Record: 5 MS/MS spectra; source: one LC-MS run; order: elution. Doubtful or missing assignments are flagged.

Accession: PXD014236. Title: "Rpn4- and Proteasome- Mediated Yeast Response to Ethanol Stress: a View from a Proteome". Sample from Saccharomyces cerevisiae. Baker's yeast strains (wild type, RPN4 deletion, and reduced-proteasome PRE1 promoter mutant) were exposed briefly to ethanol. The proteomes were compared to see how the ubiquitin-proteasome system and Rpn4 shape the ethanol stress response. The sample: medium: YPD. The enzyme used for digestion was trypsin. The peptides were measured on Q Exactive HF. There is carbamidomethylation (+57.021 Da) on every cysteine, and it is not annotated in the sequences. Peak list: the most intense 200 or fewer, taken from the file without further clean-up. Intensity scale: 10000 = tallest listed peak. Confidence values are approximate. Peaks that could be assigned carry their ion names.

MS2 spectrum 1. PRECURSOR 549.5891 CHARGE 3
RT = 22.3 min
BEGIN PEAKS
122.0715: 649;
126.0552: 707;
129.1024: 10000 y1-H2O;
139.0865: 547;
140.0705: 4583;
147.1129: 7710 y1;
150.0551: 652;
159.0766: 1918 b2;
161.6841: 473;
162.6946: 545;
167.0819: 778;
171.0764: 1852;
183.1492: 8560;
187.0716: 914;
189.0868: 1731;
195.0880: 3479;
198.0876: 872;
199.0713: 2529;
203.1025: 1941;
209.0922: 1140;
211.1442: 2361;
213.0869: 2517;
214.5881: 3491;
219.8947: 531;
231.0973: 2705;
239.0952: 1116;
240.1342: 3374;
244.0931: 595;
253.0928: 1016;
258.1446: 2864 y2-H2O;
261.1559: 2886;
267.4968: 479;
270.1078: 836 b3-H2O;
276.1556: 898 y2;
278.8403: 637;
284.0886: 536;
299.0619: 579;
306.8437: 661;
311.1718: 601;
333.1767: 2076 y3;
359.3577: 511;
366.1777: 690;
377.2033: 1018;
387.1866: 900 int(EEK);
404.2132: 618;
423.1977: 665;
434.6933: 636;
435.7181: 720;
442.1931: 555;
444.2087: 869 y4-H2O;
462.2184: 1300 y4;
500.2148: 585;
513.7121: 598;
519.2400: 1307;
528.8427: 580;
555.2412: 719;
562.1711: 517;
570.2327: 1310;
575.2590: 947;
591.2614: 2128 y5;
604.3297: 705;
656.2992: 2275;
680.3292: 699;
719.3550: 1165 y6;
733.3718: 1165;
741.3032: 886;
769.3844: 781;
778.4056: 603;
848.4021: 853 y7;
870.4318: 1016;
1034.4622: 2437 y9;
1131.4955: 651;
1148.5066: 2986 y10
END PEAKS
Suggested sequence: ASEPINGEEKEEGEK at M+1
Est. probability: 98%
Lower-ranked matches: n/a
Modifications: none; Protein's organism: Saccharomyces cerevisiae; Precursor neutral mass: 1645.745 Da (M+1 peak)

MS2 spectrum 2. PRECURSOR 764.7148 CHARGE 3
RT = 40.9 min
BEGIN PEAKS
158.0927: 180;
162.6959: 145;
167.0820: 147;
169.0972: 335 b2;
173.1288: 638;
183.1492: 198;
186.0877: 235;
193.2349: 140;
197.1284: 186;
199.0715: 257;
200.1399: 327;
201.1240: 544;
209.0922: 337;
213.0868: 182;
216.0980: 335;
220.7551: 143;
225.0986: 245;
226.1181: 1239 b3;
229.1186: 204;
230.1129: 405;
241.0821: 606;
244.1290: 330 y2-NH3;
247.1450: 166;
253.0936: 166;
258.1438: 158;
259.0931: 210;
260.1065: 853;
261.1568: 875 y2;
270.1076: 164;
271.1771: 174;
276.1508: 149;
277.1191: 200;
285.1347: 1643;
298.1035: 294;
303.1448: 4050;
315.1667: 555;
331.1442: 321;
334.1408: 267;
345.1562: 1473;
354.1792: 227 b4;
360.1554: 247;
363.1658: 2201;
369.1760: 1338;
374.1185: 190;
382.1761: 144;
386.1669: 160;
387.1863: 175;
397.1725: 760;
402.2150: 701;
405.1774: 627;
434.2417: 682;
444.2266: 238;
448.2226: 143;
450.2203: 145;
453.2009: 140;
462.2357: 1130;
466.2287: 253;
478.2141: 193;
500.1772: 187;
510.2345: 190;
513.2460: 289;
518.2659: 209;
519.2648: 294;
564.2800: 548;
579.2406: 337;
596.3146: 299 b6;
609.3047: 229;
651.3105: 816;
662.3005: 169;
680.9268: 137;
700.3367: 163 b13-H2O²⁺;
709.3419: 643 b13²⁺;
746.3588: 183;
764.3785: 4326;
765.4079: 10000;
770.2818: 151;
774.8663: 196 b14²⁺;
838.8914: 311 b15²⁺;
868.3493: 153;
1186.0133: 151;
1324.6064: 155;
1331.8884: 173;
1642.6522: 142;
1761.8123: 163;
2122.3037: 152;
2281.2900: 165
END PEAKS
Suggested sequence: PAGQNKPLTHDEEMQIEINK
Est. probability: 80%
Lower-ranked matches: none of these (confidence 20%)
Precursor neutral mass: 2291.123 Da

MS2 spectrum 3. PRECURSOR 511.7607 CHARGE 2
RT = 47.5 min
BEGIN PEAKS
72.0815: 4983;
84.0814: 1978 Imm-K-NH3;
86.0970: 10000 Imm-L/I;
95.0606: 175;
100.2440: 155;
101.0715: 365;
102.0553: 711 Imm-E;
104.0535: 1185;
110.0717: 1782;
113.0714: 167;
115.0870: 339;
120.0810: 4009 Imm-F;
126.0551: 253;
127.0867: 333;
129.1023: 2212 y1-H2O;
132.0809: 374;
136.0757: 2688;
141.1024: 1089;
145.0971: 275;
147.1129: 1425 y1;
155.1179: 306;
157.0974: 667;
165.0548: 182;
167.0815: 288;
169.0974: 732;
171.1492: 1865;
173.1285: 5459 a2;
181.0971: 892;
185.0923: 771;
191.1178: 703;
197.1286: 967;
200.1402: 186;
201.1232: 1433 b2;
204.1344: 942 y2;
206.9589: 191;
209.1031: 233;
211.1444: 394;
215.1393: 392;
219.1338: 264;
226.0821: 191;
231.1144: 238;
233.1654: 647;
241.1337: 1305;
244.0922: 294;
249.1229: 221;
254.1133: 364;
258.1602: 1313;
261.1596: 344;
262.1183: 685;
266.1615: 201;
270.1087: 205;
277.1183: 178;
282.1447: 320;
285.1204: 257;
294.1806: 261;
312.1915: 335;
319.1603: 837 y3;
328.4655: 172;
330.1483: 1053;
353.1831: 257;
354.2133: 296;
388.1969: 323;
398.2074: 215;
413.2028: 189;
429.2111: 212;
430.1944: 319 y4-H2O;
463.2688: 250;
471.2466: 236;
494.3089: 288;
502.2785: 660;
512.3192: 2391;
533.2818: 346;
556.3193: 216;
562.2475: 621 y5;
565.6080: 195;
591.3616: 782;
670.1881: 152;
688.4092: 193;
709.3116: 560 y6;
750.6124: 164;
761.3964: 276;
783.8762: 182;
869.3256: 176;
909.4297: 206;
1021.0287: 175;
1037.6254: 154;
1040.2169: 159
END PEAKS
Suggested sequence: SIIFNEDGK
Est. probability: 75%
Lower-ranked matches: none of these (confidence 25%)
Precursor neutral mass: 1021.507 Da

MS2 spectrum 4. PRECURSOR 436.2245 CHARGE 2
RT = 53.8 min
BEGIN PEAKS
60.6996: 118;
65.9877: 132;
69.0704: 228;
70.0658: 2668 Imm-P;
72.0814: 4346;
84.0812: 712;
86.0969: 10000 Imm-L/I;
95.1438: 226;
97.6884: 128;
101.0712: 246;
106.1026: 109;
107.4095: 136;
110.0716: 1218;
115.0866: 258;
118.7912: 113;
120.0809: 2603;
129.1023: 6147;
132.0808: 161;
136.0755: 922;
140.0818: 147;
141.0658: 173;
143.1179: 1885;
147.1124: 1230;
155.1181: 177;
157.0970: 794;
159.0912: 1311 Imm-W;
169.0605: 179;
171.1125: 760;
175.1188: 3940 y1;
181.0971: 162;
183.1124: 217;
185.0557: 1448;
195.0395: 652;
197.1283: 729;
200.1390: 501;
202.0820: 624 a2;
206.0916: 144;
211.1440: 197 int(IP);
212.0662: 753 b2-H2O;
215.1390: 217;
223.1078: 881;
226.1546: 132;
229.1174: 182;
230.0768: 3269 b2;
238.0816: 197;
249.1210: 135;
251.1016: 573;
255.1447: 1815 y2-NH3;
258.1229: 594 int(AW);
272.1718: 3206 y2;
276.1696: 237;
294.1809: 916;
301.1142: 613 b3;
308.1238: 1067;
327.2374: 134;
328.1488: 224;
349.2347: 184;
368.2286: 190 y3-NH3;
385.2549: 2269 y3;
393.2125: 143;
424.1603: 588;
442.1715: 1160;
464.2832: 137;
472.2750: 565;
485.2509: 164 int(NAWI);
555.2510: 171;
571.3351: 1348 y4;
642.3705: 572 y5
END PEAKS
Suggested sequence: DNAWIPR
Est. probability: 50%
Lower-ranked matches: DNAWLPR (confidence 50%)
These differ only by I and L, which have the same mass.
Precursor neutral mass: 870.434 Da

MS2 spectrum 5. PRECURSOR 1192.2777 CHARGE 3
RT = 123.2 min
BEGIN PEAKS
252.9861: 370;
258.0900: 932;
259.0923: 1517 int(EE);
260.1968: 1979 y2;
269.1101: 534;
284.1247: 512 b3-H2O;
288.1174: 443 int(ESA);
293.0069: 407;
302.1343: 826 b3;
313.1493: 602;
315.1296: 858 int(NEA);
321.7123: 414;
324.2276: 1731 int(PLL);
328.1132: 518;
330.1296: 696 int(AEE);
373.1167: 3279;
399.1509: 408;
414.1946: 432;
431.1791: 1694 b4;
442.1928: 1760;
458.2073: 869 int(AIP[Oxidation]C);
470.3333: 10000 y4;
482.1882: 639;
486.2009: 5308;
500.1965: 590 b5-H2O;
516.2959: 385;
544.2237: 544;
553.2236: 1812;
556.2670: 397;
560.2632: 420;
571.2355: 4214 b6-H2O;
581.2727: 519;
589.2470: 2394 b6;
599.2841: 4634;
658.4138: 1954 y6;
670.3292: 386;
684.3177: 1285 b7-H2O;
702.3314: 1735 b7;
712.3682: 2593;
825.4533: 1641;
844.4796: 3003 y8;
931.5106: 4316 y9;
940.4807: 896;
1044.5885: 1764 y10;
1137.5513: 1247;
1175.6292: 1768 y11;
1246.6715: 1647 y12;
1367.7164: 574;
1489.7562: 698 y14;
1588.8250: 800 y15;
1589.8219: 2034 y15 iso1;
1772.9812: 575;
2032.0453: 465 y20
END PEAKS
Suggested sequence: TAEESAIP[Oxidation]CDLILLDGSAIVNEAMLSGESTPLLK at M+1
Est. probability: 90%
Lower-ranked matches: n/a
Modifications: oxidation on P8; Protein's organism: Saccharomyces cerevisiae; Precursor neutral mass: 3573.811 Da (M+1 peak)